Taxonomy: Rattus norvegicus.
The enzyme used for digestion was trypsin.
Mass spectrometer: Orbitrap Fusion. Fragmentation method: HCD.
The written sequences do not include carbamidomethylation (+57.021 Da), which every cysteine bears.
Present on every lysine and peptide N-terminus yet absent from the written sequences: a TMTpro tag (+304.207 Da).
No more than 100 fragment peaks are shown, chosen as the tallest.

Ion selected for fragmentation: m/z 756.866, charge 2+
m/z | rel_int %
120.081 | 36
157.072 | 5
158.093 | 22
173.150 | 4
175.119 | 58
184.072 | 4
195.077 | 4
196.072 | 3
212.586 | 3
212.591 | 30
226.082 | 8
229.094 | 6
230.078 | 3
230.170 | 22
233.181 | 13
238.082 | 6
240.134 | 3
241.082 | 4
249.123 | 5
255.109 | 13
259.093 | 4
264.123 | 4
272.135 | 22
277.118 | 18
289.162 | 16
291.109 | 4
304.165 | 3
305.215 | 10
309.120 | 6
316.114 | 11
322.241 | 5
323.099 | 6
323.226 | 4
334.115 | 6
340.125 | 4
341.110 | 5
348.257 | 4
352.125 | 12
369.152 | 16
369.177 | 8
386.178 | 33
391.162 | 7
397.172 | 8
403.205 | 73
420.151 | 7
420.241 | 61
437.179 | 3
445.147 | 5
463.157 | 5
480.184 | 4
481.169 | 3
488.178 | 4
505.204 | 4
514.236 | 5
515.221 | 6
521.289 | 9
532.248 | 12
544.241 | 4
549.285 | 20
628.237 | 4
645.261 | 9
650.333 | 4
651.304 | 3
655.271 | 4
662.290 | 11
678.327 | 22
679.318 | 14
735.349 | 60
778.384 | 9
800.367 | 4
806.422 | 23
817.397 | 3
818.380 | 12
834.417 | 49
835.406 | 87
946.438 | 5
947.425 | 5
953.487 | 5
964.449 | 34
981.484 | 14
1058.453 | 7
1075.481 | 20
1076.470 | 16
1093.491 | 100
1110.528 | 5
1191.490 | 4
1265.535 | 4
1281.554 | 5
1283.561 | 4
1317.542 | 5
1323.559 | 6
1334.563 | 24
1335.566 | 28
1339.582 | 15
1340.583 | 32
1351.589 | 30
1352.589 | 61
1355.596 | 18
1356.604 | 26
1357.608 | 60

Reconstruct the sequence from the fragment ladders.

The precursor sits at m/z 756.866 with charge 2+, so the neutral mass is 1511.717 Da.

The y-ion series, read from the C-terminus, with a start of 19.018 (water plus a proton):
y1 175.119: +156.101 = R
y2 289.162: +114.043 = N
y3 403.205: +114.043 = N
y4 532.248: +129.043 = E
y5 679.318: +147.070 = F
y6 778.384: +99.066 = V
y7 835.406: +57.022 = G
y8 964.449: +129.043 = E
y9 1093.491: +129.042 = E
What is left from the last y ion to MH+: 419.23 = D with the terminal +304.21

Here is the b series, read from the N-terminus and starting from a proton (1.007):
b1 420.241: +419.234 = D with the terminal +304.21
b2 549.285: +129.044 = E
b3 678.327: +129.042 = E
b4 735.349: +57.022 = G
b5 834.417: +99.068 = V
b6 981.484: +147.067 = F
b7 1110.528: +129.044 = E
Mass difference, last b ion to MH+ minus H2O: 384.19 = a gap, not read here

Match: DEEGVFENNR, calculated mass 1511.718 Da.

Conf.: very high, 99%
Assigned peaks: immonium F (120.081), y1-NH3+ (158.093), y1+ (175.119), int NN (229.094), int EE-H2O (241.082), int FE-CO (249.123), int EE (259.093), y2-NH3+ (272.135), int FE (277.118), y2+ (289.162), int GVF (304.165), intact tag (305.215), int EEG (316.114), y3-NH3+ (386.178), int FEN (391.162), y3+ (403.205), b1+ (420.241), int FENN (505.204), y4-H2O+ (514.236), y4-NH3+ (515.221), a2+ (521.289), y4+ (532.248), b2+ (549.285), a3+ (650.333), y5-NH3+ (662.290), b3+ (678.327), y5+ (679.318), b4+ (735.349), y6+ (778.384), a5+ (806.422), y7-H2O+ (817.397), y7-NH3+ (818.380), b5+ (834.417), y7+ (835.406), y8-H2O+ (946.438), y8-NH3+ (947.425), a6+ (953.487), y8+ (964.449), b6+ (981.484), y9-H2O+ (1075.481), y9-NH3+ (1076.470), y9+ (1093.491), b7+ (1110.528)